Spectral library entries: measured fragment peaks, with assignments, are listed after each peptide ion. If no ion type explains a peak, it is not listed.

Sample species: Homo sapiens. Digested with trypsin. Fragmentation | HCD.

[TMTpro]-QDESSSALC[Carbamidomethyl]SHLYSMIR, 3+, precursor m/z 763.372
110.071[100] "imm. H",
136.076[14] "imm. Y",
158.092[7] "y1-NH3",
175.119[50] "y1",
223.155[7] "int HL-CO",
225.098[10] "int SH",
251.151[6] "int HL",
271.176[7] "y2-NH3",
288.203[6] "y2",
305.215[26] "intact tag",
338.182[6] "int SHL",
385.130[6] "int C[Carbamidomethyl]SH",
433.275[16] "b1",
460.244[7] "y7^2+",
498.212[6] "int LC[Carbamidomethyl]SH",
506.276[16] "y4",
548.301[25] "b2",
583.774[8] "y9^2+",
669.338[60] "y5",
677.344[35] "b3",
746.366[10] "b4-H2O",
782.421[49] "y6",
833.397[14] "b5-H2O",
851.407[13] "b5",
919.482[30] "y7",
920.433[18] "b6-H2O",
938.442[18] "b6",
981.486[8] "a7",
991.464[14] "b7-H2O",
1006.514[34] "y8",
1009.478[38] "b7",
1122.556[13] "b8",
1166.542[53] "y9",
1279.625[21] "y10",
1282.596[7] "b9",
1350.664[10] "y11",
1437.693[8] "y12",
1611.764[7] "y14"
Certainty: 0.99

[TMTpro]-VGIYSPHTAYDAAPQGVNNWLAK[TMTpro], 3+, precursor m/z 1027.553
136.076[9] "imm. Y",
207.124[15] "int PH-CO",
226.119[13] "int PQ",
235.119[21] "int PH",
283.140[19] "int PQG",
382.208[14] "int PQGV",
404.282[34] "b1",
415.172[10] "int NNW",
451.320[58] "y1",
461.306[19] "b2",
496.253[13] "int PQGVN",
522.358[94] "y2",
529.799[47] "b7^2+",
546.397[9] "a3",
566.329[11] "y7-NH3^2+",
566.830[11] "y7-NH3^2+ iso1",
571.320[35] "b8-H2O^2+",
574.387[34] "b3",
580.325[47] "b8^2+",
606.839[41] "b9-H2O^2+",
610.294[12] "int PQGVNN",
615.843[40] "b9^2+",
635.442[58] "y3",
697.375[16] "b10^2+",
715.909[15] "y10^2+",
737.452[35] "b4",
745.884[18] "b11-H2O^2+",
746.387[25] "b11-H2O^2+ iso1",
754.888[69] "b11^2+",
755.392[100] "b11^2+ iso1",
781.404[11] "b12-H2O^2+",
790.407[41] "b12^2+",
790.907[58] "b12^2+ iso1",
806.473[21] "b5-H2O",
821.524[22] "y4",
824.485[80] "b5",
825.925[23] "b13^2+",
826.425[34] "b13^2+ iso1",
935.563[16] "y5",
1049.615[14] "y6",
1058.596[19] "b7",
1159.652[12] "b8",
1205.699[10] "y8",
1413.781[9] "y10-NH3",
1430.807[29] "y10",
1508.770[9] "b11",
1509.777[12] "b11 iso1",
1579.793[8] "b12",
1580.795[9] "b12 iso1",
1650.851[18] "b13"
Certainty: 0.99

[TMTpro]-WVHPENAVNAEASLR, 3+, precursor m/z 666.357
110.071[94] "imm. H",
175.119[34] "y1",
199.107[22] "int PE-CO",
227.102[33] "int PE",
341.144[20] "int PEN",
364.214[43] "b3^2+",
412.183[19] "int PENA",
477.261[22] "b5^2+",
491.294[91] "b1",
562.369[17] "a2",
572.350[64] "b2-H2O",
590.363[100] "b2",
619.336[20] "b8^2+",
646.348[29] "y6",
727.421[67] "b3",
760.393[73] "y7",
859.460[34] "y8",
1044.537[57] "y10",
1173.585[31] "y11",
1270.633[86] "y12"
Certainty: 0.99

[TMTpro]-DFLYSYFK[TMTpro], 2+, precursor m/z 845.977
120.081[65] "imm. F",
136.076[53] "imm. Y",
305.215[59] "intact tag",
392.247[9] "a1",
420.244[80] "b1",
451.322[100] "y1",
539.316[18] "a2",
567.311[60] "b2",
598.390[37] "y2",
652.401[18] "a3",
680.396[68] "b3",
761.454[26] "y3",
815.468[16] "a4",
843.457[44] "b4",
848.487[39] "y4",
912.480[21] "b5-H2O",
930.493[29] "b5",
1011.551[27] "y5",
1065.556[11] "a6",
1075.543[16] "b6-H2O",
1093.552[10] "b6",
1124.628[10] "y6",
1240.619[9] "b7"
Certainty: 0.90

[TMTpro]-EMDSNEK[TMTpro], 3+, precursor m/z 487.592
175.071[4] "int DS-CO",
184.071[4] "int SN-H2O",
185.055[8] "int DS-H2O",
202.082[5] "int SN",
203.066[3] "int DS",
216.097[2] "int NE-CO",
226.082[4] "int NE-H2O",
244.093[3] "int NE",
247.074[6] "int MD",
281.680[4] "y2-H2O^2+",
305.215[40] "intact tag",
406.264[16] "a1",
434.258[100] "b1",
451.321[65] "y1",
537.301[9] "a2",
547.286[5] "b2-H2O",
562.349[9] "y2-H2O",
565.297[31] "b2",
580.363[22] "y2",
677.381[10] "y3-NH3",
680.323[47] "b3",
694.407[2] "y3",
749.345[9] "b4-H2O",
764.406[2] "y4-NH3",
767.351[9] "b4",
863.389[2] "b5-H2O",
881.398[4] "b5"
Certainty: 0.99

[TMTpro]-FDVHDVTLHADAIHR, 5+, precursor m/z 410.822
110.071[100] "imm. H",
112.087[3] "imm. R-NH3",
120.081[6] "imm. F",
156.592[6] "y2^2+",
175.119[16] "y1",
187.107[9] "int DV-CO",
215.103[4] "int DV",
237.134[3] "int VH",
273.812[3] "y7^3+",
312.178[19] "y2",
324.130[3] "int HAD",
352.159[3] "int DVH",
425.260[5] "y3",
452.281[5] "b1",
459.735[18] "b5^2+",
496.298[8] "y4",
509.269[5] "b6^2+",
550.787[11] "b7-H2O^2+",
567.308[28] "b2",
611.324[9] "y5",
666.376[12] "b3",
682.360[12] "y6",
819.421[5] "y7"
Certainty: 0.99